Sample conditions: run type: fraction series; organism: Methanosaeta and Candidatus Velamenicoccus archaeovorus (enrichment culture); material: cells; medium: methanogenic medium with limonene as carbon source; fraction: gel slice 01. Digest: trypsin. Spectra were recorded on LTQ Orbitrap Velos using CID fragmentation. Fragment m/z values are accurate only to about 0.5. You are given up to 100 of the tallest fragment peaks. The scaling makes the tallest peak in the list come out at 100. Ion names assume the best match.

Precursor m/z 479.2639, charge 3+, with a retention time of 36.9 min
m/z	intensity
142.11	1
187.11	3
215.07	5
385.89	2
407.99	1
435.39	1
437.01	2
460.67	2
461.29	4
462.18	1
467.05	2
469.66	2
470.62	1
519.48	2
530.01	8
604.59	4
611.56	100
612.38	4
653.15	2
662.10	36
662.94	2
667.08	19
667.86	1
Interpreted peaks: 611.56: y10^2 | 662.10: y11^2 | 215.07: b2 | 187.11: a2
Best match: ITYAQLEKEVNK (probable)
Mods: none
Chemical formula: C64H106N16O21
Intensity explained: 70%
Cleavages seen: 2 of 11
Measured neutral mass: 1434.770 Da
Stretches of unproven order: Y3-K12